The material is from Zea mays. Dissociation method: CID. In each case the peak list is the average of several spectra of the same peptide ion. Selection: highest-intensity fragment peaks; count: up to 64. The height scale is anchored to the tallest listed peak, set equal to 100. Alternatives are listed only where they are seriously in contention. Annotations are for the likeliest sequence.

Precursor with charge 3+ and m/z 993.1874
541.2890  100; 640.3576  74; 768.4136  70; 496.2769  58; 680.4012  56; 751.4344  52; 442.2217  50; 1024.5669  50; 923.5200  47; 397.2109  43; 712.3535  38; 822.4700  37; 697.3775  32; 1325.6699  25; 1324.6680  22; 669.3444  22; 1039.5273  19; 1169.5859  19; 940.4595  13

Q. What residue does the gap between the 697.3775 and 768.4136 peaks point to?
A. Gap: 71.0361 | Match: alanine (A) | Residue mass: 71.0371

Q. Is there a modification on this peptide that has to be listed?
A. Nope.

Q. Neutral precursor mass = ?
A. 2976.540 Da, i.e. (m/z − 1.00728) × 3.

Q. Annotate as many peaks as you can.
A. y3+ 397.2109; y4+ 496.2769; y6+ 680.4012; y7+ 751.4344; y8+ 822.4700; y9+ 923.5200; y10+ 1024.5669; y13+ 1324.6680; y24++ 1169.5859; b5+ 442.2217; b6+ 541.2890; b7+ 640.3576; b8+ 697.3775; b9+ 768.4136; b11+ 940.4595; b12+ 1039.5273; y13+ M+1 1325.6699

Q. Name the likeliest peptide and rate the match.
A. AAVAEVVGAGDVSEVSLVDNATTAAAIVLQH, near certain

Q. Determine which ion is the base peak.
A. At m/z 541.2890: b6+, corresponding to the first 6 residues (AAVAEV), charge 1+.

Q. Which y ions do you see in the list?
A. y3, y4, y6, y7, y8, y9, y10, y13 and y24.

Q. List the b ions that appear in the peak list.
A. b5, b6, b7, b8, b9, b11 and b12.

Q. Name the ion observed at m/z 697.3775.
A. For m/z 697.3775, the assignment is b8+: the first 8 residues (AAVAEVVG), charge 1+.